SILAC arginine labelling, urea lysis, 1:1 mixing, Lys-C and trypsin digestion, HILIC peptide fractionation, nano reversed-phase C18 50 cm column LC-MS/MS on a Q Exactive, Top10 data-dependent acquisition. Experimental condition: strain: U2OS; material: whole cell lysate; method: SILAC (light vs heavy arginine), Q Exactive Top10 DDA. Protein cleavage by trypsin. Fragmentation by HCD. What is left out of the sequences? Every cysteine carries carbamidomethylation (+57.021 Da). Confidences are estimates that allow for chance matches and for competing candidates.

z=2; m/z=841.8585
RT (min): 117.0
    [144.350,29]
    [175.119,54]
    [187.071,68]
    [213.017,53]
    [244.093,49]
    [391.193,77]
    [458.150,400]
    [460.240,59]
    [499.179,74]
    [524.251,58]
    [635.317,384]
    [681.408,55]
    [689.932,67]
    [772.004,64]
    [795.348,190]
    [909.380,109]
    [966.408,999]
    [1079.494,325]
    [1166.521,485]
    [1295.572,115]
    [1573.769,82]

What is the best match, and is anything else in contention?
AGSDGESIGNCPFSQ[Deamidated]R (99%)

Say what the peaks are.
175.119: y(1), 187.071: GE internal, 391.193: y(3), 499.179: b(6)-H2O, 635.317: y(5), 795.348: y(6), 909.380: y(7), 966.408: y(8), 1079.494: y(9), 1166.521: y(10), 1295.572: y(11)

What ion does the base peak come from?
m/z 966.408 is due to y(8), that is, the last 8 residues (GNCPFSQR), charge 1+.